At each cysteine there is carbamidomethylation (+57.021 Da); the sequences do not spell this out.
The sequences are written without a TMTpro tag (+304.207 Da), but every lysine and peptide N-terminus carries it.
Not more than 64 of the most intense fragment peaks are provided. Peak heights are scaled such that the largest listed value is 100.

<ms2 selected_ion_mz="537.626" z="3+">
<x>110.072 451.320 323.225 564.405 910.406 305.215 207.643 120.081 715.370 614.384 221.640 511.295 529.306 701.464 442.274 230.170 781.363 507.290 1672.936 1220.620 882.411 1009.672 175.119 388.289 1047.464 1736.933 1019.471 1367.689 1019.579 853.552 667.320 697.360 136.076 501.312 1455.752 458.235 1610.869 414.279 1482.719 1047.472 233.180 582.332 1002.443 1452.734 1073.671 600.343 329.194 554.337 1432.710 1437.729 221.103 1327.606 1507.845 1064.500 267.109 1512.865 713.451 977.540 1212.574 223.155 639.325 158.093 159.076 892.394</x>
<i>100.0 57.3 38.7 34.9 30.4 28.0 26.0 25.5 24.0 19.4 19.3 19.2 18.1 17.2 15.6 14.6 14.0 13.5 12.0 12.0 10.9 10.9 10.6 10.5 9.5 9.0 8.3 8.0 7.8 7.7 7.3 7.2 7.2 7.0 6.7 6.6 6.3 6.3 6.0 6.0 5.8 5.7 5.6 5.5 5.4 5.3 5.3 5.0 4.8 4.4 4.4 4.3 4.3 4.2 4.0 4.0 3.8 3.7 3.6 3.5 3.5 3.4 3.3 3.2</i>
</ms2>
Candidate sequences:
#1 W[Oxidation]CNEHLK [strong, 90%]
PTMs: oxidation on W1
Formula: C59[13C]14H113N15[15N]4O19S
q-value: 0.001
Stretches of unproven order: none
Fragment assignments: 451.320 = y1 | 564.405 = y2 | 701.464 = y3 | 507.290 = b1 | 667.320 = b2 | 781.363 = b3 | 910.406 = b4 | 1047.464 = b5 | 892.394 = b4-18 | 639.325 = a2 | 882.411 = a4 | 1019.471 = a5 | 1610.869 = precursor | 110.072 = Imm-H | 305.215 = intact tag

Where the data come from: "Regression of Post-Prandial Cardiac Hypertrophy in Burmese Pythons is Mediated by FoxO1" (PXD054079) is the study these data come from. Sample: Python bivittatus. Ventricle lysed in SDS buffer, reduced/alkylated, SP3 digestion with Lys-C/trypsin, TMTpro 16-plex labelling, high-pH reversed-phase fractionation into 12 fractions, nano C18 LC on Q Exactive HF-X, HCD MS2 data-dependent top-15. The enzyme used for digestion was trypsin. The instrument was Q Exactive HF-X. Peaks come from MaxQuant's processed lists, in which most multiply charged fragments are given as 1+.